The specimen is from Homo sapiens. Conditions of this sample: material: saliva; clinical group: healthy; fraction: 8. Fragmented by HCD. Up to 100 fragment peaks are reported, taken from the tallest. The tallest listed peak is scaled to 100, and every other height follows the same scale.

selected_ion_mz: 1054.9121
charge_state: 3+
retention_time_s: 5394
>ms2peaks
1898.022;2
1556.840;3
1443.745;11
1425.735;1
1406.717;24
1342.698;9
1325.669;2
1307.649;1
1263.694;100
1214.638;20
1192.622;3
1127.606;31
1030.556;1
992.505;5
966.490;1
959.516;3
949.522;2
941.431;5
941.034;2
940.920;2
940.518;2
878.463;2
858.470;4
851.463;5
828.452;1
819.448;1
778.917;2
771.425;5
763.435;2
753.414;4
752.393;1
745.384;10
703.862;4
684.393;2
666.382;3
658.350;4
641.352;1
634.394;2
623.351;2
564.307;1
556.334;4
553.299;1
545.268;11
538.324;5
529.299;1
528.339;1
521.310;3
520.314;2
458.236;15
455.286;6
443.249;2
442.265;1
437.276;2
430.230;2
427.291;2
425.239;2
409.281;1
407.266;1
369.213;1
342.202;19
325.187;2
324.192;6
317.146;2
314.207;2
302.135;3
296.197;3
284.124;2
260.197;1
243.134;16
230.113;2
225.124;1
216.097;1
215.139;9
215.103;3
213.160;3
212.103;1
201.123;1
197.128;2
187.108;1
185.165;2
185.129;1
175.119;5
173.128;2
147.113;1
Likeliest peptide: (ac)-LLLLWLPDTTGEIVLTQSPATLSLSPGER [99%]
Calculated monoisotopic mass: 3161.7224 Da
Explained intensity: 42%
Bond coverage: 15 of 28
Residues the ladder does not order: L1-G11, E12-I13, P26-E28
Ion assignments:
mz,ion
175.119,y1
284.124,internal PGE
296.197,internal VLT-H2O
314.207,internal VLT
317.146,internal TQS
324.192,internal EIV-H2O
342.202,internal EIV
427.291,internal IVLT
430.230,internal LTQS
442.265,internal VLTQ
455.286,internal EIVL
458.236,y4
545.268,y5
564.307,y11^2
658.350,y6
745.384,y7
778.917,y15^2
819.448,y16-H2O^2
828.452,y16^2
858.470,y8
940.518,y18-H2O^2
949.522,y18^2
959.516,y9
1030.556,y10
1127.606,y11
1214.638,y12
1325.669,y13-NH3
1342.698,y13
1425.735,y14-H2O
1443.745,y14
1556.840,y15
1898.022,y18